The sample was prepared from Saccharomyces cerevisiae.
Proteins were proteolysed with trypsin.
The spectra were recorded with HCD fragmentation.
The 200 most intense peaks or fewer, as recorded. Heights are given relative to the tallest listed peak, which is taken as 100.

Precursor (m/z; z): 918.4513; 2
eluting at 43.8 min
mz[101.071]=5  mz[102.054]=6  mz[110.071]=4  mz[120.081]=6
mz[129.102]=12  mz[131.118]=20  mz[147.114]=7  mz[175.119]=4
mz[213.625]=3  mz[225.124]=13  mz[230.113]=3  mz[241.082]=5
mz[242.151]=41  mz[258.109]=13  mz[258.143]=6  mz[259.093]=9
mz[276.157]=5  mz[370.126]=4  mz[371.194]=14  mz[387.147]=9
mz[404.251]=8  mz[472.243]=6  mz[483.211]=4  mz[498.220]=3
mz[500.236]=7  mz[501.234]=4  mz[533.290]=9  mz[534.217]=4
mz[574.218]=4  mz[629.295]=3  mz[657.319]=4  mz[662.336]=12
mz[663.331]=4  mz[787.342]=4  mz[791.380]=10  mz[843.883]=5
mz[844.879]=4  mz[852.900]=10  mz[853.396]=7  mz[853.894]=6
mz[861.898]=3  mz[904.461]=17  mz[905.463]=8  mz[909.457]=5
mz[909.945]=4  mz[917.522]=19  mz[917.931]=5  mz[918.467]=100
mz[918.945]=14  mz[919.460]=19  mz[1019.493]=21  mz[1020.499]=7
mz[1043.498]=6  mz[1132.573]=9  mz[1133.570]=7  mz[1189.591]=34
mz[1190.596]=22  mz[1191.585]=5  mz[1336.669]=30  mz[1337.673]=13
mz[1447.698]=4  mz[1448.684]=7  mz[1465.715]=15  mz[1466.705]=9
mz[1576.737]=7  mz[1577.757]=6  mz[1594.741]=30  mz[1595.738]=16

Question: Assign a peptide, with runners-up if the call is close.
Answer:
1. IQEEFGLDLEEEKEK - 0.99

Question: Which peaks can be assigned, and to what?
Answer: 147.11 -> y1 +K, 276.16 -> y2 +E, 404.25 -> y3 +K, 533.29 -> y4 +E, 662.34 -> y5 +E, 791.38 -> y6 +E, 904.46 -> y7 +L, 1019.49 -> y8 +D, 1132.57 -> y9 +L, 1189.59 -> y10 +G, 1336.67 -> y11 +F, 1465.72 -> y12 +E, 1594.74 -> y13 +E, 861.90 -> y14^2 +Q, 242.15 -> b2 +IQ, 371.19 -> b3 +E, 500.24 -> b4 +E, 129.10 -> y1-18, 258.14 -> y2-18, 1447.70 -> y12-18, 1448.68 -> y12-17, 1576.74 -> y13-18, 852.90 -> y14-18^2, 225.12 -> b2-17, 483.21 -> b4-17, 629.30 -> b5-18, 472.24 -> a4, 909.46 -> prec-18^2, 909.95 -> prec-17^2, 230.11 -> internal QE-28, 241.08 -> internal EE-18, 258.11 -> internal QE, 259.09 -> internal EE, 534.22 -> internal QEEF, 101.07 -> Q immonium, 102.05 -> E immonium, 120.08 -> F immonium, 853.40 -> y14-18^2 isotope, 853.89 -> y14-18^2 2nd isotope, 905.46 -> y7 isotope, 1020.50 -> y8 isotope, 1133.57 -> y9 isotope, 1190.60 -> y10 isotope, 1337.67 -> y11 isotope, 1595.74 -> y13 isotope

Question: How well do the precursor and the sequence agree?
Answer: +2.4 ppm, based on a calculated m/z of 918.4491.